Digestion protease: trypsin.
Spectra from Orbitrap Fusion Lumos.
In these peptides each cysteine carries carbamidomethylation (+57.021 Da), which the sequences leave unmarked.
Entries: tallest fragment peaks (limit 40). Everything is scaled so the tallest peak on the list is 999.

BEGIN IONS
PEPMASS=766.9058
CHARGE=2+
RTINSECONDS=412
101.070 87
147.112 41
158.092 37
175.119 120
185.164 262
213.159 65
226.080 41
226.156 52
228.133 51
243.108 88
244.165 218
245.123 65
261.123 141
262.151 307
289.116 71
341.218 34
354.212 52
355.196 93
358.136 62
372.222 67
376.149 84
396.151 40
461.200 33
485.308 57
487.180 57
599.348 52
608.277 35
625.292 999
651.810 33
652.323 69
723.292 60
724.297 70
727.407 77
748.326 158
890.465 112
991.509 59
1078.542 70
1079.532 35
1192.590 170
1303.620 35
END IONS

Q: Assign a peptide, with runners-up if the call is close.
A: {"LVQNSTYQNIQPK": "99%"}

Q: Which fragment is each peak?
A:
101.070: immonium Q
147.112: y1+
185.164: a2+
213.159: b2+
226.156: y2-H2O+
244.165: y2+
341.218: b3+
354.212: y3-H2O+
355.196: y3-NH3+
372.222: y3+
485.308: y4+
599.348: y5+
652.323: y11-NH3++
727.407: y6+
890.465: y7+
991.509: y8+
1078.542: y9+
1192.590: y10+
1303.620: y11-NH3+

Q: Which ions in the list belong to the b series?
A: b2 and b3.

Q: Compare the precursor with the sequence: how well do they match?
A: The calculated value is m/z 766.9070, and the resulting error is -1.6 ppm.

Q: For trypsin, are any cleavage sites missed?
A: The peptide contains none.

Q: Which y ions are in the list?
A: y1, y2, y3, y4, y5, y6, y7, y8, y9 and y10.